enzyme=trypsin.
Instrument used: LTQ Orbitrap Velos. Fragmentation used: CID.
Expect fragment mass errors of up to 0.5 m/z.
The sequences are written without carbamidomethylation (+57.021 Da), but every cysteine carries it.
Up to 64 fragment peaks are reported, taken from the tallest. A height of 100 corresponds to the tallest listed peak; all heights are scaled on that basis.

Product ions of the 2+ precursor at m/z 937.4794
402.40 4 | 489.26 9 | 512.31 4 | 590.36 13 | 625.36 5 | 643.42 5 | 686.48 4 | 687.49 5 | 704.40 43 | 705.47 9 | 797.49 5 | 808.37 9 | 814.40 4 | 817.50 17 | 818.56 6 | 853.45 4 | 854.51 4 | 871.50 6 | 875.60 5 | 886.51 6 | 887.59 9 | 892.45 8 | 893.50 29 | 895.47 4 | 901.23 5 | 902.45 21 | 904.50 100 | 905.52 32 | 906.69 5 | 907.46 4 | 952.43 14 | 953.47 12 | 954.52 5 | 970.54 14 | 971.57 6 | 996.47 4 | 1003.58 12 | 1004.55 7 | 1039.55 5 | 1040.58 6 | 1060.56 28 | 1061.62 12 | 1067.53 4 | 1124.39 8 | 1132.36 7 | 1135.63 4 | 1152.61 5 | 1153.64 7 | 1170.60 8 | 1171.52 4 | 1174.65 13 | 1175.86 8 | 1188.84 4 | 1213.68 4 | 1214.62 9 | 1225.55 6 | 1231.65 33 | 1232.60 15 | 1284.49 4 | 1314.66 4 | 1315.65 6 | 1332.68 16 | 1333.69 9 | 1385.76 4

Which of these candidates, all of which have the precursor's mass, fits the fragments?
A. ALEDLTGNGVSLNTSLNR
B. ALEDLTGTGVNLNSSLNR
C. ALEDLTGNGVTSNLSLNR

It's A: ALEDLTGNGVSLNTSLNR. Looking at matched b and y ions, we get 19 for A, 8 for B and 14 for C.

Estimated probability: 0.99
Peak assignments: y3 (402.40); y4 (489.26); y5 (590.36); b6-H2O (625.36); b6 (643.42); y6 (704.40); y6 M+1 (705.47); b8-NH3 (797.49); b8 (814.40); y7 (817.50); y7 M+1 (818.56); b9-H2O (853.45); b9-NH3 (854.51); b9 (871.50); y8-H2O (886.51); y17^2+ (902.45); y8 (904.50); y8 M+1 (905.52); b10-H2O (952.43); b10 (970.54); b10 M+1 (971.57); y9 (1003.58); y9 M+1 (1004.55); b11-H2O (1039.55); b11-NH3 (1040.58); y10 (1060.56); y10 M+1 (1061.62); b12-H2O (1152.61); b12-NH3 (1153.64); b12 (1170.60); b12 M+1 (1171.52); y11 (1174.65); y12-H2O (1213.68); y12-NH3 (1214.62); y12 (1231.65); y12 M+1 (1232.60); y13-H2O (1314.66); y13-NH3 (1315.65); y13 (1332.68); y13 M+1 (1333.69); b14 (1385.76)